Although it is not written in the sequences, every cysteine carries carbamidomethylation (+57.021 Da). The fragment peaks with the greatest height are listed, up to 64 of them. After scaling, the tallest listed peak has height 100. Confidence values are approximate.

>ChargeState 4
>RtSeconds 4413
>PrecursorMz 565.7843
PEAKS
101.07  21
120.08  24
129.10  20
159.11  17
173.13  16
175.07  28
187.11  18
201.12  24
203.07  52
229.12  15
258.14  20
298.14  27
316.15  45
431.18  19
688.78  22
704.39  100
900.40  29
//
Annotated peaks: 704.39 is y6 | 203.07 is b2 | 316.15 is b3 | 175.07 is a2 | 298.14 is b3-H2O | 120.08 is Imm-F | 201.12 is internal SL | 101.07 is Imm-Q | 129.10 is y1-H2O | 258.14 is y2-H2O | 431.18 is b4 | 187.11 is internal SV | 159.11 is internal SV-CO | 173.13 is internal SL-CO | 229.12 is internal LD
Putative peptide: DSLDPSFTHAMQLLSVEIEK
Chance of being right: 60%
Neutral mass: 2259.108 Da

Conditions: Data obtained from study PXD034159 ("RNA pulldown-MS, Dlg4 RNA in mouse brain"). The sample originates from Mus musculus. Experimental condition: material: brain lysate; extract: RNA pulldown eluate (biotin elution). The protein sample was treated with trypsin for digestion. The instrument used was Q Exactive HF.